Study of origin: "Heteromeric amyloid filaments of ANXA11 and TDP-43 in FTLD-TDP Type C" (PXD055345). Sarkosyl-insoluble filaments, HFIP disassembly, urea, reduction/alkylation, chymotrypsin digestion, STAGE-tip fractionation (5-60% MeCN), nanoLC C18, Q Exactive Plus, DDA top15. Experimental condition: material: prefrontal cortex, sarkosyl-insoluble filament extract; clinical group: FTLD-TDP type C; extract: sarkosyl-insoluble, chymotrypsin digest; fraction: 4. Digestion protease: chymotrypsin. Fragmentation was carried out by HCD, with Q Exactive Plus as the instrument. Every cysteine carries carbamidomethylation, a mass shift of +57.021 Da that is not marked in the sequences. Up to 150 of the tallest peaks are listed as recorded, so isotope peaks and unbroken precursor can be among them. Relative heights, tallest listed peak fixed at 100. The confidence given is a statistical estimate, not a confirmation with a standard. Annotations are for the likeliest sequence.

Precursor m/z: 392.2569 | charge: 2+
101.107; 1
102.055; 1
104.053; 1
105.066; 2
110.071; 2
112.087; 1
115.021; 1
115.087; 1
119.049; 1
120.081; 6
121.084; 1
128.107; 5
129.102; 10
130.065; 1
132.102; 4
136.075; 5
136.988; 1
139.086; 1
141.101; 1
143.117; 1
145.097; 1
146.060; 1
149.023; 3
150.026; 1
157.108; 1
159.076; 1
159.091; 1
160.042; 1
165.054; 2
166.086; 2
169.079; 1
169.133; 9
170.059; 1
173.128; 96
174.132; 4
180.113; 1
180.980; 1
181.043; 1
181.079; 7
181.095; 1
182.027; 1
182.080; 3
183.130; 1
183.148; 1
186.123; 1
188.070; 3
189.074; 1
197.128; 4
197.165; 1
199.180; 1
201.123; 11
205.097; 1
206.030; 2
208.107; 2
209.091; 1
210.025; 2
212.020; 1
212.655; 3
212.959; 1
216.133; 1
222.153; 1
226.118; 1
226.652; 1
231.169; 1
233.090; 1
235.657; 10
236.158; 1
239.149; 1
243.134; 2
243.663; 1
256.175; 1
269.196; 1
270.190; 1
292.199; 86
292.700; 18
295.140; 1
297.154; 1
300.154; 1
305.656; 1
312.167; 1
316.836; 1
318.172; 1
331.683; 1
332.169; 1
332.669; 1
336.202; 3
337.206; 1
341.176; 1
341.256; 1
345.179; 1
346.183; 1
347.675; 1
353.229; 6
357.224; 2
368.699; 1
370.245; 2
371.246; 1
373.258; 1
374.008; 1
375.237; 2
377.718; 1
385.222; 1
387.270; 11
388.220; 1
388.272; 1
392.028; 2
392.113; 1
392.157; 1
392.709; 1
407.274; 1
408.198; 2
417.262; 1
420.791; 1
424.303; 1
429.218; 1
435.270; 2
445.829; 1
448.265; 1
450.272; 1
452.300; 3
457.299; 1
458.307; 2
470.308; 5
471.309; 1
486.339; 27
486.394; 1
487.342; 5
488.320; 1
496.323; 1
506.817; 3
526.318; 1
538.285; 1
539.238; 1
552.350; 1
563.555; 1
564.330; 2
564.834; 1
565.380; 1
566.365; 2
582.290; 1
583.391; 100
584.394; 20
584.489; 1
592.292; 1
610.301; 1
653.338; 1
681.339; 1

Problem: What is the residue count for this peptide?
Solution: The peptide is 7 residues long.

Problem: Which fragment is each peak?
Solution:
132.102  y1
231.169  y2
387.270  y3
486.339  y4
583.391  y5
292.199  y5^2
201.123  b2
370.245  y3-17
566.365  y5-17
173.128  a2
169.133  internal PV-28
197.128  internal PV
256.175  internal VR
353.229  internal PVR
452.300  internal PVRV
112.087  immonium R-17
174.132  a2 M+1
292.700  y5^2 M+1
371.246  y3-17 M+1
388.272  y3 M+1
487.342  y4 M+1
584.394  y5 M+1

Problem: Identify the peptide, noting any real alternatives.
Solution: SIPVRVL - 98%

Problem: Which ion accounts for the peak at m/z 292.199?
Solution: The annotation at m/z 292.199 is y5^2, which stands for the last 5 residues (PVRVL), charge 2+.

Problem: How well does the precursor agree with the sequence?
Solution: theoretical_mz=392.2580; error=-2.8 ppm.